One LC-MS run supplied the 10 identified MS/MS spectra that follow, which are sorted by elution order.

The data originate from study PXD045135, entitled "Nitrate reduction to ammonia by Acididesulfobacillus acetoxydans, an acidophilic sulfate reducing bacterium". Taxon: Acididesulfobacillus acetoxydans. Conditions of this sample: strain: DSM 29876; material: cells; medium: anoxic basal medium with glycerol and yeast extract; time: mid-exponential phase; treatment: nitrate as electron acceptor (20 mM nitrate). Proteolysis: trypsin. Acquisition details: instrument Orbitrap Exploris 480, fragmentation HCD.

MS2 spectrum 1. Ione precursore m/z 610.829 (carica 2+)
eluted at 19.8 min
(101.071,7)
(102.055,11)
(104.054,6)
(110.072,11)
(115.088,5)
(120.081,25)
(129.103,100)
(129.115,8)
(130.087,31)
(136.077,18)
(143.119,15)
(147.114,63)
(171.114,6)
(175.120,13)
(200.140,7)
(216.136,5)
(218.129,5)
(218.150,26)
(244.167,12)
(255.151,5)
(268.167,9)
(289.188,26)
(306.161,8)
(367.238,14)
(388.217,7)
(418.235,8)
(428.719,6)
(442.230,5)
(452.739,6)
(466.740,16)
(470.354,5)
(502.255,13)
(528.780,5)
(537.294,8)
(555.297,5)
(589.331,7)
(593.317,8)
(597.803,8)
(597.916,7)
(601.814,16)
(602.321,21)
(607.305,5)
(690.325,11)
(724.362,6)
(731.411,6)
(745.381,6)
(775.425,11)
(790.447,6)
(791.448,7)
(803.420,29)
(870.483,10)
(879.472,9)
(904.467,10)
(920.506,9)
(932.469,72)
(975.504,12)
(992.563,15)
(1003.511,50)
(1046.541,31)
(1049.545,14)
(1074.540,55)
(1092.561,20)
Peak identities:
imm(E)	102.055
imm(F)	120.081
y1-H2O	129.103
imm(R)	129.115
y1-NH3	130.087
y1	147.114
y2-H2O	200.140
y2	218.150
y3	289.188
a2	306.161
y4	418.235
b7^2	466.740
b8^2	502.255
y9-NH3^2	528.780
y9^2	537.294
precursor-H2O^2	601.814
precursor-NH3^2	602.321
b5	690.325
a6	775.425
b6	803.420
y8-NH3	870.483
a7	904.467
b7	932.469
a8	975.504
b8	1003.511
a9	1046.541
b9	1074.540
Call: FWREAIEAAK
Estimated probability: 99%
Bond coverage: 6 of 9
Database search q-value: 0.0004
Precursor neutral mass: 1219.643 Da
Order taken from the database: W2-A5

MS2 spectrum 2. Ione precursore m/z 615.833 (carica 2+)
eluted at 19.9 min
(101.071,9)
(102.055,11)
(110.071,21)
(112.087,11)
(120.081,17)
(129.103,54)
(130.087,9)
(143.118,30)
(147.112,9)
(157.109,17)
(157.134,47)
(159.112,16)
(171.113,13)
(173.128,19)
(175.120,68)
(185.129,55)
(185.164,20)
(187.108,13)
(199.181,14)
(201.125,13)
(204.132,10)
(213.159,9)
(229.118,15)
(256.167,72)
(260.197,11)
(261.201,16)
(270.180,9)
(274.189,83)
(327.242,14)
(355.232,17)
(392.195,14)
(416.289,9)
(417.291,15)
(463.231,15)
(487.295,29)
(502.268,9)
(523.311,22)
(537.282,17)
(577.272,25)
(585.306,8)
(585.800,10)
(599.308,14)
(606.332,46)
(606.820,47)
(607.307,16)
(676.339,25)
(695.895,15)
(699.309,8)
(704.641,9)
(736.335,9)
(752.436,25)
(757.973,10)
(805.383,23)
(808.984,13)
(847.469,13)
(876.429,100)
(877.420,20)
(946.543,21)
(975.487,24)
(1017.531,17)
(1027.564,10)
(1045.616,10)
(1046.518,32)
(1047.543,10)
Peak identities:
imm(E)	102.055
y1-H2O	129.103
y1-NH3	130.087
y1	147.112
a2	157.134
b2	185.129
y2-NH3	187.108
y2	204.132
b3	256.167
b4	355.232
y4	392.195
y5	463.231
y6	577.272
precursor-H2O^2	606.820
precursor-NH3^2	607.307
y7	676.339
y8	805.383
y9	876.429
y10	975.487
y11	1046.518
Call: ALAVAEVNAGMGK
Estimated probability: 99%
Bond coverage: 10 of 12
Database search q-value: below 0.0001
Precursor neutral mass: 1229.651 Da
Order taken from the database: A1-L2, G10-M11

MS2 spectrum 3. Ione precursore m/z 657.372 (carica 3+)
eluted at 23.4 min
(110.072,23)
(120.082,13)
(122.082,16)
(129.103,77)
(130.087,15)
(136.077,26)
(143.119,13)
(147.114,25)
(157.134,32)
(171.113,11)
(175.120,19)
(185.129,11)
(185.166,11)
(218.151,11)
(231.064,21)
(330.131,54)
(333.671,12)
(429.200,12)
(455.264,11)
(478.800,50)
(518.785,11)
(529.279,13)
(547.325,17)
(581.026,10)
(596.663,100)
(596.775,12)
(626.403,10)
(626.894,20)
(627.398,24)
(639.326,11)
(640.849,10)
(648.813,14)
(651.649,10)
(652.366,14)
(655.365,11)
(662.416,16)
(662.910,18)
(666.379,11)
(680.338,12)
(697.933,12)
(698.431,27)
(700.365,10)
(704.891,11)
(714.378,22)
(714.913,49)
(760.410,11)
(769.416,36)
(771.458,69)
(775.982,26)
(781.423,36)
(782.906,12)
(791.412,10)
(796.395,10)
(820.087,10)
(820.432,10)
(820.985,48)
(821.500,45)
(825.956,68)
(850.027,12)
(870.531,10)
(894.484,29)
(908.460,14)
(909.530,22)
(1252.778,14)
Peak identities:
y1-H2O	129.103
y1-NH3	130.087
y1	147.114
y2	218.151
b2	231.064
b3	330.131
b4	429.200
y8^2	478.800
y12^2	714.913
y13^2	771.458
b14^2	820.432
y14^2	820.985
y15^2	870.531
Call: DDVVLTQKDVRELQLAK
Estimated probability: 99%
Bond coverage: 8 of 16
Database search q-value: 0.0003
Precursor neutral mass: 1969.094 Da
Order taken from the database: T6-D9, V10-Q14

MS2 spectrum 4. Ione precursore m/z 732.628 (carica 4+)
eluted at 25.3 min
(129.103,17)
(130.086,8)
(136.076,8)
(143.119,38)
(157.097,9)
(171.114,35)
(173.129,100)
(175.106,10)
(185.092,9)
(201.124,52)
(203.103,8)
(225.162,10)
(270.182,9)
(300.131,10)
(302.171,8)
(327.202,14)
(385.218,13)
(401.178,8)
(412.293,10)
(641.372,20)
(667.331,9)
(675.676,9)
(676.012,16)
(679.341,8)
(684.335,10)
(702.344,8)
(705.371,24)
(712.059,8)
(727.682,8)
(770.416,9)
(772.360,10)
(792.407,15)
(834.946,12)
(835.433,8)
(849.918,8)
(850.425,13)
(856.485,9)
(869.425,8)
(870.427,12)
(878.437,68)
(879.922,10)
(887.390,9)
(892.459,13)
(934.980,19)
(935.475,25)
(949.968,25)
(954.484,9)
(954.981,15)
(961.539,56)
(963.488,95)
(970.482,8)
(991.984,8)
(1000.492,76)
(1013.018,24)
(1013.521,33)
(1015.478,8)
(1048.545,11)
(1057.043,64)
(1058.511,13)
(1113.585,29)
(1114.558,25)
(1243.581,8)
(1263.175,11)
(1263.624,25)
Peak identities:
y1-H2O	129.103
y1-NH3	130.086
a2	173.129
b2	201.124
b3	302.171
y18^3	667.331
b9-H2O	684.335
b9	702.344
y14^2	770.416
y15^2	834.946
b26^3	870.427
y16^2	892.459
y17^2	949.968
b20-H2O^2	970.482
y18-NH3^2	991.984
y18^2	1000.492
y19^2	1057.043
y20^2	1113.585
Call: TVTTGGGGAILTDDENLADRAQHLTTTAK
Estimated probability: 90%
Bond coverage: 10 of 28
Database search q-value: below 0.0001
Precursor neutral mass: 2926.483 Da
Order taken from the database: T1-V2, T4-A9, N16-T26, T27-K29
Likely co-fragmented peptide: GLVGLGDNLLEVKDHGEQSSK, 3+, precursor 732.39. Ions: b2 171.114, b3 270.182, b4 327.202, y7 772.360, y8 887.390, y9 1015.478, y10 1114.558

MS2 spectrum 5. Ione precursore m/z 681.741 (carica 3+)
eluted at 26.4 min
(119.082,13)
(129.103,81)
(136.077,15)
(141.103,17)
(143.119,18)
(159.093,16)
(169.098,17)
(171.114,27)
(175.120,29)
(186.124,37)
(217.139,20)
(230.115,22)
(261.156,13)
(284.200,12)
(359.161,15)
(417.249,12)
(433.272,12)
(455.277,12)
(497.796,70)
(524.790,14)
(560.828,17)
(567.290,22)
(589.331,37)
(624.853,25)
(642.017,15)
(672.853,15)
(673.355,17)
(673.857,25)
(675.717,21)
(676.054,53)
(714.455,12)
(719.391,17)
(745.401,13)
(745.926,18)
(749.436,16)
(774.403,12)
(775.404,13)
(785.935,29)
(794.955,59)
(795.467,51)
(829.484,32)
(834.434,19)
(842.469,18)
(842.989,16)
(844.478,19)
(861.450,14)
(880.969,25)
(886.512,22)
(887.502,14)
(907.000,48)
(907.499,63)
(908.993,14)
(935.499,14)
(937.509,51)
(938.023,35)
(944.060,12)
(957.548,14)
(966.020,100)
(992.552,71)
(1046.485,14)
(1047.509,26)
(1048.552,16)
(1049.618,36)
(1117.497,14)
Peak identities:
a2	143.119
b2	171.114
y1	175.120
internal-LGL	284.200
y8^2	433.272
b5	455.277
y9^2	497.796
precursor-H2O^3	675.717
precursor-NH3^3	676.054
b15^2	745.926
y7-NH3	749.436
y15^2	794.955
b17-NH3^2	842.469
b18^2	886.512
b11	1049.618
Call: LGAGRPLGLVDEVGRLPAPR
Estimated probability: 90%
Bond coverage: 7 of 19
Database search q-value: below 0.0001
Precursor neutral mass: 2042.201 Da
Order taken from the database: L1-G2, A3-R5, P6-D11, V13-R15, L16-A18

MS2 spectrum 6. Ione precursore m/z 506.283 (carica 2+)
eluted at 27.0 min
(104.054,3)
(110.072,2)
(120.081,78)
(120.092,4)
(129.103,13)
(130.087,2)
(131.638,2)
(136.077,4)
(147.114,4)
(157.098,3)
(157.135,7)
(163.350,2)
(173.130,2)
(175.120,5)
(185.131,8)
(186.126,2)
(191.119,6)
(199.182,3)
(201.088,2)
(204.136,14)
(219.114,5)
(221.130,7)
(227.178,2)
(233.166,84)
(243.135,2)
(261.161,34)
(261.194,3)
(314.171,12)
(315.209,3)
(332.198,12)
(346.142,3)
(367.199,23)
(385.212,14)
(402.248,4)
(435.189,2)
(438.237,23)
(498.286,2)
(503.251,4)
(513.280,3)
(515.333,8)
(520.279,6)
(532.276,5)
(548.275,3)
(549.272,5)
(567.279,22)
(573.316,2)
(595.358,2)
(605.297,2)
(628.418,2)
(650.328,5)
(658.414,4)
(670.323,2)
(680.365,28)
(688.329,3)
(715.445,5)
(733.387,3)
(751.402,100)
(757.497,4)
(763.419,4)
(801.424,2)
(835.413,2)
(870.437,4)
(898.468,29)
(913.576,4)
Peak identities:
imm(F)	120.081
y1-H2O	129.103
y1-NH3	130.087
imm(Y)	136.077
y1	147.114
internal-AL-CO	157.135
internal-AL	185.131
y2-H2O	186.126
internal-FA-CO	191.119
internal-EA	201.088
y2	204.136
internal-FA	219.114
a2	233.166
internal-LE	243.135
b2	261.161
internal-ALE	314.171
b3	332.198
y3	367.199
internal-ALEA	385.212
y4	438.237
y5-H2O	549.272
y5	567.279
y6	680.365
y7-H2O	733.387
y7	751.402
y8	898.468
Call: LFALEAYGK
Estimated probability: 99%
Bond coverage: 8 of 8
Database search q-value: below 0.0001
Precursor neutral mass: 1010.551 Da
Order taken from the database: none

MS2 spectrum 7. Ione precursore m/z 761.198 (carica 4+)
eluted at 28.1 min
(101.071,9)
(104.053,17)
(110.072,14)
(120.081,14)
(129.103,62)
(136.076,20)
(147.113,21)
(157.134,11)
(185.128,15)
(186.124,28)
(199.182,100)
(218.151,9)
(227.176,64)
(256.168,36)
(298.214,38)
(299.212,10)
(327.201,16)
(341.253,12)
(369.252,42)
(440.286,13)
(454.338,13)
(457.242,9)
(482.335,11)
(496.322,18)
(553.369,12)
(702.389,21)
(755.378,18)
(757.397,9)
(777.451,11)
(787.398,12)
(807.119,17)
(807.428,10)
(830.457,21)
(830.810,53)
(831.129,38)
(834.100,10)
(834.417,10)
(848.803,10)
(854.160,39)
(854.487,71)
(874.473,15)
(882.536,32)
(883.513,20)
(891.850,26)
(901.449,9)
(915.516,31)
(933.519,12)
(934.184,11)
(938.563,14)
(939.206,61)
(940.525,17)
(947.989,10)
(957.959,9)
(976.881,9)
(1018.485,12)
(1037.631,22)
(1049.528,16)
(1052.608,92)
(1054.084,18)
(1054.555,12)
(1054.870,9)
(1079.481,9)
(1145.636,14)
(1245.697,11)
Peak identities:
imm(Q)	101.071
imm(H)	110.072
imm(F)	120.081
y1-H2O	129.103
y1	147.113
internal-LA-CO	157.134
internal-LA	185.128
internal-GK	186.124
a2	199.182
b2	227.176
internal-LAA	256.168
b3	298.214
internal-AALA	327.201
y3-H2O	341.253
b4	369.252
a5	454.338
b5	482.335
y4	496.322
b6	553.369
y13^2	777.451
y22^3	830.457
y23^3	854.160
y23^3 iso1	854.487
y15^2	882.536
y24^3	891.850
y25^3	915.516
b10	938.563
y26^3	939.206
y27^3	976.881
y9	1037.631
b20^2	1052.608
Call: LLAALAAEGKPQDPLFQQIVAKKDHLVK
Estimated probability: 90%
Bond coverage: 13 of 27
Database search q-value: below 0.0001
Precursor neutral mass: 3040.763 Da
Order taken from the database: A7-K10, P11-D13, P14-L15, F16-I19, A21-D24, H25-V27

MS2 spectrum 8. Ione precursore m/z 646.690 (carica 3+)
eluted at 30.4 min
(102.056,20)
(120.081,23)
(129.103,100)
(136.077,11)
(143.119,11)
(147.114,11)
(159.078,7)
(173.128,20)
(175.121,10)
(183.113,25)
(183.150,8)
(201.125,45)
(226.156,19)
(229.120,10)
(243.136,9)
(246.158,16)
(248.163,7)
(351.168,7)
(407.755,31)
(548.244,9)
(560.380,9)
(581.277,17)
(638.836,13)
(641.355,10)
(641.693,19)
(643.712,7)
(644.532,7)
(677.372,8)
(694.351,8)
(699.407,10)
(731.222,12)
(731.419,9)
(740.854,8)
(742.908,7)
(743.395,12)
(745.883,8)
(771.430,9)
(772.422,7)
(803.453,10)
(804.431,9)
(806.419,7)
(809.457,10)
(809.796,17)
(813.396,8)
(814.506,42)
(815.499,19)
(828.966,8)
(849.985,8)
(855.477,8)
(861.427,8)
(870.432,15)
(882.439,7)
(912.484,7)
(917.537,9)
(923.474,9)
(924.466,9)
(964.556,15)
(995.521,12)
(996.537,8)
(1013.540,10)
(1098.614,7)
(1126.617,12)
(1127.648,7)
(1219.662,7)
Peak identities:
imm(F)	120.081
imm(Y)	136.077
y1	175.121
y2	246.158
y5	581.277
y6	694.351
b14-NH3^2	699.407
b8	803.453
y15-H2O^2	804.431
y8	923.474
Call: KIASGAQFIVTQLGYDAR
Estimated probability: 90%
Bond coverage: 6 of 17
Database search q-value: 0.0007
Precursor neutral mass: 1937.048 Da
Order taken from the database: K1-F8, I9-V10, T11-Q12, G14-D16

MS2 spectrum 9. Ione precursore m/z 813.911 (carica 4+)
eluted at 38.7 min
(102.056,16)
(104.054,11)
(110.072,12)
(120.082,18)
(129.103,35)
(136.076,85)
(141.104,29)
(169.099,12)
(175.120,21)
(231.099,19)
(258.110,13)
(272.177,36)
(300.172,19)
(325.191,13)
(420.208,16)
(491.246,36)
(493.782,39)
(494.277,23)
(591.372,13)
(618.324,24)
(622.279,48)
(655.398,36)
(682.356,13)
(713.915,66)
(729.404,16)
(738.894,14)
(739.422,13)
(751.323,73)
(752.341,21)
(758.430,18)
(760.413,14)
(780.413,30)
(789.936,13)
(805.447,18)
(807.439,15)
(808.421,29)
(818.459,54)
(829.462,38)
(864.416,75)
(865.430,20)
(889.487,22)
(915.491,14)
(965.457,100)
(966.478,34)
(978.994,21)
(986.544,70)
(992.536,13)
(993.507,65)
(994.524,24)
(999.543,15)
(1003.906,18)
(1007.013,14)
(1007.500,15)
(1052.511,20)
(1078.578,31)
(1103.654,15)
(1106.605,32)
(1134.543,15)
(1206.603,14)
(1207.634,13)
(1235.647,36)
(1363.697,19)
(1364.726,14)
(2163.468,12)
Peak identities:
imm(E)	102.056
imm(M)	104.054
imm(F)	120.082
imm(Y)	136.076
y1	175.120
y2	272.177
b2	300.172
y9^2	493.782
y6	655.398
y7	818.459
b7	864.416
y8	889.487
b15^2	978.994
y9	986.544
b8	992.536
b16^2	1052.511
Call: IWTYKDGKPWYFLEEM[Oxidation]YPAYGNLVPR
Estimated probability: 90%
Bond coverage: 11 of 25
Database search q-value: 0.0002
Precursor neutral mass: 3251.615 Da
Order taken from the database: I1-W2, T3-G7, P9-E15, G21-V24

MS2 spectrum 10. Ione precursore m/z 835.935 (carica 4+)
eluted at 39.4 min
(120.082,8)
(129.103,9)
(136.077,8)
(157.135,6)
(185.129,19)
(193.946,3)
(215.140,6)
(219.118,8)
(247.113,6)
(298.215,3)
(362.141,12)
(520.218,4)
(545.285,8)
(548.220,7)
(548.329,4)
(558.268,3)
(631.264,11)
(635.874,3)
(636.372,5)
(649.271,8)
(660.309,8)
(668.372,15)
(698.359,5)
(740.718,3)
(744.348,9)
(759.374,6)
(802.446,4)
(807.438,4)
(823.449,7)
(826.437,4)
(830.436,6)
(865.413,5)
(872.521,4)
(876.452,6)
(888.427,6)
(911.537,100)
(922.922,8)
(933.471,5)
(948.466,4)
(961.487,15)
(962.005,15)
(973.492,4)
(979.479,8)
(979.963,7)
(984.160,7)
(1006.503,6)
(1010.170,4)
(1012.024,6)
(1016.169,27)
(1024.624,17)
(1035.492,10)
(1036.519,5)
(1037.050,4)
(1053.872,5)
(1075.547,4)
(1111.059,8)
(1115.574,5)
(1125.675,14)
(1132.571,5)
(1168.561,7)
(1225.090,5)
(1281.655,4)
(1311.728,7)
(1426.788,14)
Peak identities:
imm(F)	120.082
imm(Y)	136.077
y9^2	558.268
b11^2	635.874
b11^2 iso1	636.372
y7	823.449
y15^2	865.413
b7	872.521
y16^2	922.922
y17^2	979.479
Call: RLIVKDFPAMVIIDSEGNNLYETGKAQYR
Estimated probability: 90%
Bond coverage: 7 of 28
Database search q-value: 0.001
Precursor neutral mass: 3339.711 Da
Order taken from the database: R1-F7, P8-V11, S15-L20, Y21-E22, T23-R29
Likely co-fragmented peptide: IAIPSNGELLDAHFGRAQAFTVFEVDGNQAR, 4+, precursor 836.68. Ions: b2 185.129, b3 298.215, y6 660.309, y7 759.374, y9 1035.492